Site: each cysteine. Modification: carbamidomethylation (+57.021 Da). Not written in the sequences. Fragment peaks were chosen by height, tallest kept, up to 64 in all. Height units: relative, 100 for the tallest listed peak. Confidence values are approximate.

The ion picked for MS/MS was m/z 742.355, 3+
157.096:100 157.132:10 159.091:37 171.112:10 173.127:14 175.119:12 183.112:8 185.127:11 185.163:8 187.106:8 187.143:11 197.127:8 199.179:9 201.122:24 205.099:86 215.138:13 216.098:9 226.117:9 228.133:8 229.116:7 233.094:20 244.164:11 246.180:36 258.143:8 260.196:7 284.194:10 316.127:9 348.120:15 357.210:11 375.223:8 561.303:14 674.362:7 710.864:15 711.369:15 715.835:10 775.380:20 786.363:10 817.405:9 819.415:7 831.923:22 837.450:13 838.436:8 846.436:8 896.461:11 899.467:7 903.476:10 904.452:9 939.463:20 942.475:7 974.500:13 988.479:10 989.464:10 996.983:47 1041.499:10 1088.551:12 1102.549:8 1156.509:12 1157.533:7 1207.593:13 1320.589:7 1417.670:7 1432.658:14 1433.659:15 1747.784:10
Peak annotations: 246.180 (y2 +VK), 375.223 (y3 +E), 561.303 (y4 +W), 837.450 (y6 +YL), 1207.593 (y10), 710.864 (y12++ +GR), 775.380 (y13++ +E), 831.923 (y14++ +I), 939.463 (y16++ +SQ), 996.983 (y17++ +D), 233.094 (b2 +TM), 348.120 (b3 +D), 357.210 (y3-H2O), 988.479 (y17-NH3++), 205.099 (a2), 201.122 (int(EV-CO)), 216.098 (int(SQ)), 229.116 (int(EV)), 316.127 (int(WE)), 159.091 (W immonium), 711.369 (y12++ 13C)
Interpretation: TMDSQIEGRPSADYLWEVK (secure, 99%)
Monoisotopic mass: 2224.0470 Da; Matched intensity: 47%; Bond coverage: 10 of 18; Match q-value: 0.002; Neutral mass: 2224.043 Da

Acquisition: Proteolytic enzyme: trypsin. Acquisition details: instrument Q Exactive Plus, fragmentation HCD.